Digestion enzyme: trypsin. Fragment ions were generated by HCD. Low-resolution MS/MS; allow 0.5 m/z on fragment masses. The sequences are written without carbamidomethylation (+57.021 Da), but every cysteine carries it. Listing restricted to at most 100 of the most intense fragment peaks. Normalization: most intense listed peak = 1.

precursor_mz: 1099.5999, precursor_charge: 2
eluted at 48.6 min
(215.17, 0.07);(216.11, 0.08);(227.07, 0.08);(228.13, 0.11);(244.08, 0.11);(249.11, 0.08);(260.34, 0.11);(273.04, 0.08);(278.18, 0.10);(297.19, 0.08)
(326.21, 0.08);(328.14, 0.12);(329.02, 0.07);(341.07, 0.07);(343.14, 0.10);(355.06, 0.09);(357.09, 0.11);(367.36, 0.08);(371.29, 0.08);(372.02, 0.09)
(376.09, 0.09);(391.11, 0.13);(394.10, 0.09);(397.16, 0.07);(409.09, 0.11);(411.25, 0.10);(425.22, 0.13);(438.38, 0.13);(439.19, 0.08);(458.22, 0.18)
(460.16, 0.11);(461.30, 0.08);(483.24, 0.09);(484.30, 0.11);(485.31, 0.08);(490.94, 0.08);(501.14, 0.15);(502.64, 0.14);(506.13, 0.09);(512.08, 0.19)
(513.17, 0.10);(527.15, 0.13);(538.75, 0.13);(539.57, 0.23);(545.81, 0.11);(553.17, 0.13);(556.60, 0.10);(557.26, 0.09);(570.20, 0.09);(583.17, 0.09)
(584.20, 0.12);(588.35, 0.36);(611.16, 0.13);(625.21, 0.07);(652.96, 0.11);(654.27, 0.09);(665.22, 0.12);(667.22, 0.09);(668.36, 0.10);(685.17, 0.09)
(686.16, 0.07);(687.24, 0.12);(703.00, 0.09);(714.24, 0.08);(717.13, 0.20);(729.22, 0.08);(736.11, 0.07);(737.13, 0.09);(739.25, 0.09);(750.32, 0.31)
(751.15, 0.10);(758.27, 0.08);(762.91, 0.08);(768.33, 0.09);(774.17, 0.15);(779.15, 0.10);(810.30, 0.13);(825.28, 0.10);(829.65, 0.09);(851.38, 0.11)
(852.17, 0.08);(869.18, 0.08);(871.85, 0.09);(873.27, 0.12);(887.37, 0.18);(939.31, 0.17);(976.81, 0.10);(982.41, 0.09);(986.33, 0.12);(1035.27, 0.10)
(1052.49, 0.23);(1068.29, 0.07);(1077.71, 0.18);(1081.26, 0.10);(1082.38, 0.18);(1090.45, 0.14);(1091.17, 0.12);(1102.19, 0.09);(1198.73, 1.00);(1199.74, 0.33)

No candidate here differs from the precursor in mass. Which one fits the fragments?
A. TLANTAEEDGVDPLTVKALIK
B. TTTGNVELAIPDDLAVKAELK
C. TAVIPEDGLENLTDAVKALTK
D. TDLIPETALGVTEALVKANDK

Answer: B (TTTGNVELAIPDDLAVKAELK).

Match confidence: near certain, 99%
Explained peaks: 260.34 y2; 460.16 y4; 588.35 y5; 687.24 y6; 758.27 y7; 1198.73 y11; 887.37 b9; 343.14 b4-H2O; 458.22 b5-NH3; 557.26 b6-NH3; 685.17 b7-H2O; 982.41 b10-H2O; 1090.45 p-H2O²⁺; 1199.74 y11+i